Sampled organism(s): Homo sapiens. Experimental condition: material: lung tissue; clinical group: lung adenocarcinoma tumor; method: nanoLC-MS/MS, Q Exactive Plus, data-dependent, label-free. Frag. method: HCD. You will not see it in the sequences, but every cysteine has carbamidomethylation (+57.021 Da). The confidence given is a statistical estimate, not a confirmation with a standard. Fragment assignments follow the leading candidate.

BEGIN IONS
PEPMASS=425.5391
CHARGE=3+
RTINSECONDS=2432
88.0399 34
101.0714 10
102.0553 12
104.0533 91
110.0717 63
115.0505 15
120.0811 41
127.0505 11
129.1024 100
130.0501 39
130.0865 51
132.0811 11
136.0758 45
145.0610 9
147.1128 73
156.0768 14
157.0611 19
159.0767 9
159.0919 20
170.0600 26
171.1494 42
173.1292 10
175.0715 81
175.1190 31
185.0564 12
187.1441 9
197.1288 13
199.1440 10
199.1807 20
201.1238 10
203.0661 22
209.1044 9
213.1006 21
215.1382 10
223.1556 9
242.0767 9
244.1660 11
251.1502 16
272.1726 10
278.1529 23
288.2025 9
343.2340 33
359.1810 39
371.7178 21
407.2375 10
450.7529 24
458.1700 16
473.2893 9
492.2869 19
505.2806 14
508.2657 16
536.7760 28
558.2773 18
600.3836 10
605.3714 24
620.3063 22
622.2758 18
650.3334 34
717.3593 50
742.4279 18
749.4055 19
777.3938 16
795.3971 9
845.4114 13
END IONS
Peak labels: 147.1128 y1 +K | 278.1529 y2 +M | 492.2869 y4 +TL | 605.3714 y5 +L | 742.4279 y6 +H | 371.7178 y6^2+ | 407.2375 y7^2+ +A | 450.7529 y8^2+ +S | 508.2657 y9^2+ +D | 536.7760 y10^2+ +G | 203.0661 b2 +DS | 129.1024 y1-18 | 130.0865 y1-17 | 185.0564 b2-18 | 242.0767 b3-18 | 88.0399 a1 | 175.0715 a2 | 104.0533 imm M | 110.0717 imm H
Possible sequences:
1) DSGDSAHLTLMK [99%]
Elemental formula: C52H87N15O20S
Calculated mass: 1273.5973 Da
Error: -1.4 ppm
Matched intensity: 46%
Bond coverage: 9 of 11
Source protein: Glycogenin-1 (GYG1, P46976)
Position in protein: 65-76
Neutral mass: 1273.595 Da